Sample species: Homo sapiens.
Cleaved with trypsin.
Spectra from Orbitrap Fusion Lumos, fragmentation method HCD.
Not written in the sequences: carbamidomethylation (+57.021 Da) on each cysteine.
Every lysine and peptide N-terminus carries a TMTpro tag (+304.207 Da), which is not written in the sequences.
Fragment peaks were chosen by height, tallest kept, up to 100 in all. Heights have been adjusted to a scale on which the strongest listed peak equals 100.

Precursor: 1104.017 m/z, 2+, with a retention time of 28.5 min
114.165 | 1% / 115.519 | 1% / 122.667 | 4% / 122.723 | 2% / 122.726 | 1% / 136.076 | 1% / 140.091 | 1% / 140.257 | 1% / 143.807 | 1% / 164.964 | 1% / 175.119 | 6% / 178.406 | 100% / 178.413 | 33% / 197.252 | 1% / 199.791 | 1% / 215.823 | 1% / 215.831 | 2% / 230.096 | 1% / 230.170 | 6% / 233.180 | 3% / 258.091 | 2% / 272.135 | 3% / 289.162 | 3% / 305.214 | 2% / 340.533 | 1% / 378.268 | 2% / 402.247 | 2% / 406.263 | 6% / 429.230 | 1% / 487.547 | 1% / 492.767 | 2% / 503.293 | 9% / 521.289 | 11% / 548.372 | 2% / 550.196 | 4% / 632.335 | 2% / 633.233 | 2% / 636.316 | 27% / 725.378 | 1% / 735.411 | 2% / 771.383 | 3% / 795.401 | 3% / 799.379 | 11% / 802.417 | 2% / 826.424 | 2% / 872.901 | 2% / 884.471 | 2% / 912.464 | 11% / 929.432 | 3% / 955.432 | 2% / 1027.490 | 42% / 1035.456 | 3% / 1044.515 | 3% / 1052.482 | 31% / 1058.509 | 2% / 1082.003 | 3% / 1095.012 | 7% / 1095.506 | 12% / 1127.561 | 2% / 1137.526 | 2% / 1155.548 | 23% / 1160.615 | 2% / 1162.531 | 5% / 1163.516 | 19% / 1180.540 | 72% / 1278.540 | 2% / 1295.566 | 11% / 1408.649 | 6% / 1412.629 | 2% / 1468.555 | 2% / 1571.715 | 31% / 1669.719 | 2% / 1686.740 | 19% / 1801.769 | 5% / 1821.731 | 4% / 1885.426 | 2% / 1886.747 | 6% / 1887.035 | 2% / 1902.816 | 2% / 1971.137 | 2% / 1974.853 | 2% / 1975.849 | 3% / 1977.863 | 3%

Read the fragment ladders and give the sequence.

Precursor: m/z 1104.017; charge: 2+; neutral mass: 2206.019 Da.

Series: y; read from: C-terminus; start: water plus a proton (19.018):
y1 175.119: +156.101 = R
y2 289.162: +114.043 = N
y3 402.247: +113.085 = L/I
y4 503.293: +101.046 = T
y5 632.335: +129.042 = E
y6 795.401: +163.066 = Y
y7 955.432: +160.031 = C(+57.02)
y8 1052.482: +97.050 = P
y9 1180.540: +128.058 = Q
y10 1295.566: +115.026 = D
y11 1408.649: +113.083 = L/I
y12 1571.715: +163.066 = Y
y13 1686.740: +115.025 = D
y14 1801.769: +115.029 = D
Beyond the last y ion, up to the whole peptide (MH+): 405.26 = T with the terminal +304.21

b-ion series, N-terminus onward, starting at 1.007 (a proton):
b1 406.263: +405.256 = T with the terminal +304.21
b2 521.289: +115.026 = D
b3 636.316: +115.027 = D
b4 799.379: +163.063 = Y
b5 912.464: +113.085 = L/I
b6 1027.490: +115.026 = D
b7 1155.548: +128.058 = Q
b9 1412.629: +257.081 = a gap, perhaps C(+57.02) + P

Match = TDDYLDQPCYETINR, mass (calc.) = 2206.017 Da. The mass differences alone cannot distinguish L from I.

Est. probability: 0.99
Explained peaks:
- 136.076: Y immonium
- 175.119: y1
- 230.096: internal PC-28
- 258.091: internal PC
- 272.135: y2-17
- 289.162: y2
- 305.214: intact tag
- 378.268: a1
- 402.247: y3
- 406.263: b1
- 503.293: y4
- 521.289: b2
- 550.196: internal PCYE
- 632.335: y5
- 636.316: b3
- 771.383: a4
- 795.401: y6
- 799.379: b4
- 884.471: a5
- 912.464: b5
- 955.432: y7
- 1027.490: b6
- 1035.456: y8-17
- 1052.482: y8
- 1095.012: p-18^2+
- 1095.506: p-17^2+
- 1155.548: b7
- 1162.531: y9-18
- 1163.516: y9-17
- 1180.540: y9
- 1278.540: y10-17
- 1295.566: y10
- 1408.649: y11
- 1412.629: b9
- 1571.715: y12
- 1669.719: y13-17
- 1686.740: y13
- 1801.769: y14